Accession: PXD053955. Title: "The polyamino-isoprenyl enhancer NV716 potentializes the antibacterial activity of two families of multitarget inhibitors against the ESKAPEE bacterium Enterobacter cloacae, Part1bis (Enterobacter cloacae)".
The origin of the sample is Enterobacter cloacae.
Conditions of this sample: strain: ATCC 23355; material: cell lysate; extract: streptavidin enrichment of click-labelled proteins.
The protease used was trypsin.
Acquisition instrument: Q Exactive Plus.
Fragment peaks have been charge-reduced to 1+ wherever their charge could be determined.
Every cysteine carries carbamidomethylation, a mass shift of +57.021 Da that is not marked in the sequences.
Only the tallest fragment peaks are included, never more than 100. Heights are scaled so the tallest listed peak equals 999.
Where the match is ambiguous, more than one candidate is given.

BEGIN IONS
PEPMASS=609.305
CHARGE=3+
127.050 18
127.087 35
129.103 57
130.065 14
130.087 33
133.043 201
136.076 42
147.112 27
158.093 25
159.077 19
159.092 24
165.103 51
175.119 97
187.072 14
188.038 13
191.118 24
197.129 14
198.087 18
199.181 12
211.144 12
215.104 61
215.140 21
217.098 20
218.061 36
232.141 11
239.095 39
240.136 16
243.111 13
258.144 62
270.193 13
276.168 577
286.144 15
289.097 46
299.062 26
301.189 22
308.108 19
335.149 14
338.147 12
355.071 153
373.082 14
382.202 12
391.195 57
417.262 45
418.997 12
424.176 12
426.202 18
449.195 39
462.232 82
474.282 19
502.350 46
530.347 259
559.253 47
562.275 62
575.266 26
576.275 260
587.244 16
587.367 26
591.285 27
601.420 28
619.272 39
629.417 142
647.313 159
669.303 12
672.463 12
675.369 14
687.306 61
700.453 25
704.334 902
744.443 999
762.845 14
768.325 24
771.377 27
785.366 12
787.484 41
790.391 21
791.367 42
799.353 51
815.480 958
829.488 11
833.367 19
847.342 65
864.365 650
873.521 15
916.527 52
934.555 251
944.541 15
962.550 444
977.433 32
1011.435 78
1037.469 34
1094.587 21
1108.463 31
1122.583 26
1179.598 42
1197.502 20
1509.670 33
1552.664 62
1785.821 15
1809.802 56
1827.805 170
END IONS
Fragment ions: 175.119: y1, 276.168: y2, 391.195: y3, 462.232: y4, 576.275: y5, 647.313: y6, 704.334: y7, 864.365: y8, 1011.435: y9, 1197.502: y11, 270.193: b2, 417.262: b3, 530.347: b4, 629.417: b5, 744.443: b6, 815.480: b7, 962.550: b8, 1122.583: b9, 1179.598: b10, 158.093: y1-NH3, 559.253: y5-NH3, 687.306: y7-NH3, 847.342: y8-NH3, 424.176: y8-NH3^2+, 127.087: b2-NH3^2+, 944.541: b8-H2O, 502.350: a4, 601.420: a5, 787.484: a7, 934.555: a8, 1094.587: a9, 159.077: internal-DA-CO, 187.072: internal-DA, 215.104: internal-VD, 218.061: internal-CG, 243.111: internal-GAN, 286.144: internal-VDA, 289.097: internal-CGA, 308.108: internal-FC, 133.043: imm(C(cam))
Peptide candidates:
  RLFIVDAFCGANADTR, probability 99%
Mods: only the fixed ones; Matched intensity: 79%; Backbone bonds with an ion: 14 of 15